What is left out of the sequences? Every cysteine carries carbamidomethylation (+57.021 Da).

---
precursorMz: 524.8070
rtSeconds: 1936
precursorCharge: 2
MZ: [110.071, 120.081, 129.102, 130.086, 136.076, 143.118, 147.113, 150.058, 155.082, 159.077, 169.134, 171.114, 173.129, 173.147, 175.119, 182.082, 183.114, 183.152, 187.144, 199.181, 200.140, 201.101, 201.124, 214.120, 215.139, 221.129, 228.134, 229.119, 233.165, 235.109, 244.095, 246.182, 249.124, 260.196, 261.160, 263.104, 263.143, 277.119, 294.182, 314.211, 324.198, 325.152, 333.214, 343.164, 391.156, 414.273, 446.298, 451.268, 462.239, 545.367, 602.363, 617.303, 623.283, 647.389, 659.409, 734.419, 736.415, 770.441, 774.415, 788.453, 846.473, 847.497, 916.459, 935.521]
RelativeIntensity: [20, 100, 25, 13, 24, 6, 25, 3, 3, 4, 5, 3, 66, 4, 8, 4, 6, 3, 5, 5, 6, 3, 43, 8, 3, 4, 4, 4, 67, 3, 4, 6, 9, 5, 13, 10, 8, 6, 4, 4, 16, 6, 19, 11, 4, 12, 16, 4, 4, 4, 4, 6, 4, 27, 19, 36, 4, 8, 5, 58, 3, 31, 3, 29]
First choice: LFENVLSVK (99%)
Mods: none
Chemical formula: C49H81N11O14
Mass error: +2.9 ppm
Explained intensity: 64%
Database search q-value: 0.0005
Residues the ladder does not order: none
Labelled peaks: 120.081 is immonium F, 129.102 is y1-H2O, 130.086 is y1-NH3, 147.113 is y1, 173.129 is internal-LS-CO, 183.114 is internal-LS-H2O, 201.124 is internal-LS, 214.120 is internal-NV, 215.139 is y4-NH3²⁺, 233.165 is a2, 244.095 is internal-EN, 246.182 is y2, 249.124 is internal-FE-CO, 261.160 is b2, 277.119 is internal-FE, 325.152 is internal-ENV-H2O, 333.214 is y3, 343.164 is internal-ENV, 446.298 is y4, 545.367 is y5, 659.409 is y6, 770.441 is y7-H2O, 788.453 is y7, 935.521 is y8

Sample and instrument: Sample conditions: organism: Plasmodium falciparum; strain: NF54; extract: streptavidin pull-down of biotinylated proteins; method: nanoLC-MS/MS Orbitrap Exploris 480 DDA positive mode. Protein cleavage by trypsin. Fragmentation | HCD.